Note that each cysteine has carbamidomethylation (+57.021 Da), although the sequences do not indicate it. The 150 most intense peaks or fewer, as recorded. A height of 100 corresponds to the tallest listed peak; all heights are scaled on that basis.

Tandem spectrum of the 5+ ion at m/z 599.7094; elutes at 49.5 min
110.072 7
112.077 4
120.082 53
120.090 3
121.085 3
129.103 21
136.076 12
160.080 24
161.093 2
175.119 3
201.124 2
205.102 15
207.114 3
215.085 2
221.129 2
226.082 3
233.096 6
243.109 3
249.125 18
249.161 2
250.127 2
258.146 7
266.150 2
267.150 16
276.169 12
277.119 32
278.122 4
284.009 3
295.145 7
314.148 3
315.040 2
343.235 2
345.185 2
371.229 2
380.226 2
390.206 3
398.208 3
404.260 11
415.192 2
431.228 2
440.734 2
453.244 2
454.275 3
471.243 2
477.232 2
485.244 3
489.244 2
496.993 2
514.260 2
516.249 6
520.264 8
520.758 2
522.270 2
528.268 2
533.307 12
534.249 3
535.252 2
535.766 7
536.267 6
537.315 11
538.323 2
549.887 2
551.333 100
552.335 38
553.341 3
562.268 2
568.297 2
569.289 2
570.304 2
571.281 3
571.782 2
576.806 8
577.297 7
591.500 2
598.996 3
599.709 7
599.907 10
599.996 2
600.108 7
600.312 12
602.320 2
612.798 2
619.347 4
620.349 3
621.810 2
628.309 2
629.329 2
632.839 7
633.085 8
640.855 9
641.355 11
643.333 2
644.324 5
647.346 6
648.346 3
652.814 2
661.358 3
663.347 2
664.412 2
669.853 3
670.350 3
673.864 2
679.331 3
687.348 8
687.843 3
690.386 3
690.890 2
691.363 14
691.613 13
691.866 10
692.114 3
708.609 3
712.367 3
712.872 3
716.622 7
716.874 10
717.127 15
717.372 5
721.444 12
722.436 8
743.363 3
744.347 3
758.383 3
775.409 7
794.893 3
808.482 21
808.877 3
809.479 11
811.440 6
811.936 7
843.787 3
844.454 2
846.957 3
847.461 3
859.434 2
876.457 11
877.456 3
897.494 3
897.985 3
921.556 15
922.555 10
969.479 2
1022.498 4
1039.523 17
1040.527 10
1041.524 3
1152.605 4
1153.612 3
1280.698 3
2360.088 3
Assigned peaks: y1 +R (175.12), y2 +T (276.17), y3 +K (404.26), y4 +E (533.31), y5 +Q (661.36), y5+++ (221.13), y6 +N (775.41), y7 +T (876.46), y8 +Y (1039.52), y8++ (520.26), y9 +I (1152.61), y9++ (576.81), y10 +K (1280.70), y10++ (640.86), y11++ +V (690.39), y13++ +NQ (811.44), y14++ +A (846.96), b2 +MT (233.10), b12++ (744.35), y6-NH3 (758.38), y7-NH3 (859.43), y8-NH3 (1022.50), y9-NH3++ (568.30), b2-H2O (215.09), a2 (205.10), prec^5 (599.71), int(ANQ) (314.15), int(TANQ) (415.19), int(SFHR) (528.27), Imm-H (110.07), Imm-F (120.08), Imm-Y (136.08), Imm-F 13C (121.09), prec^5 13C (599.91), prec^5 13C2 (600.11), prec^5 13C3 (600.31), y10++ 13C (641.36), y11++ 13C (690.89), y13++ 13C (811.94), y14++ 13C (847.46), y7 13C (877.46), y8 13C (1040.53), y8 13C2 (1041.52), y9 13C (1153.61)
Peptide: MTSFHRFFFTANQVKIYTNQEKTR
Probability: 99%
PTMs: none; Elemental formula: C136H204N38O37S; Calculated monoisotopic mass: 2993.4970 Da; Precursor mass error: +4.5 ppm; Matched intensity: 32%; Bond coverage: 15 of 23; Measured neutral mass: 2993.511 Da; Stretches of unproven order: M1-T2, S3-T10

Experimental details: Organism: Homo sapiens. Protease for the digest: trypsin. Fragmentation used: HCD.